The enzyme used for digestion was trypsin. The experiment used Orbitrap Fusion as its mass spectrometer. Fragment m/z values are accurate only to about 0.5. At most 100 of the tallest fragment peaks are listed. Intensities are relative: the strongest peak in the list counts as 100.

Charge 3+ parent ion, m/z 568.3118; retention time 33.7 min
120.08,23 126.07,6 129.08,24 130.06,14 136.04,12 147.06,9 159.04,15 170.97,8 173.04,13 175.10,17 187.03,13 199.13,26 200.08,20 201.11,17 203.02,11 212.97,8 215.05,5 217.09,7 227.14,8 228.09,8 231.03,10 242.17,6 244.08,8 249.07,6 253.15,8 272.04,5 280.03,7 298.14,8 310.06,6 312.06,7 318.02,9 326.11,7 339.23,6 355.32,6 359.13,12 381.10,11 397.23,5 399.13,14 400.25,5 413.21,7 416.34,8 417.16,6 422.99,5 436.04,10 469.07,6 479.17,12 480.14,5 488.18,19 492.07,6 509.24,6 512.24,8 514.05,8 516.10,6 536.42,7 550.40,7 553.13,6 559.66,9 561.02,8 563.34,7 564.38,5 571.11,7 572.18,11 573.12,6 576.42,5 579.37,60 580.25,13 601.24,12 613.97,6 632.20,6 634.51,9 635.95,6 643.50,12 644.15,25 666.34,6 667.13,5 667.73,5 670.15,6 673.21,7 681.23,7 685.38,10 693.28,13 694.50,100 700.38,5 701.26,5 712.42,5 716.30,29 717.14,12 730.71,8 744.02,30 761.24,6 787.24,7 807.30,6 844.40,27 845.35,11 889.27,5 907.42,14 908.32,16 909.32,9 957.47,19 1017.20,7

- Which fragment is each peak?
  175.10 → y1+
359.13 → y3+
488.18 → y4+
601.24 → y5+
716.30 → y6+
844.40 → y7+
957.47 → y8+
479.17 → y8++
579.37 → y10++
694.50 → y12++
744.02 → y13++
217.09 → b2+
298.14 → b3-H2O+
399.13 → b4-H2O+
717.14 → y6+ isotope
845.35 → y7+ isotope

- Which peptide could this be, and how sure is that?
  ESVTESLLKDLEALR (high)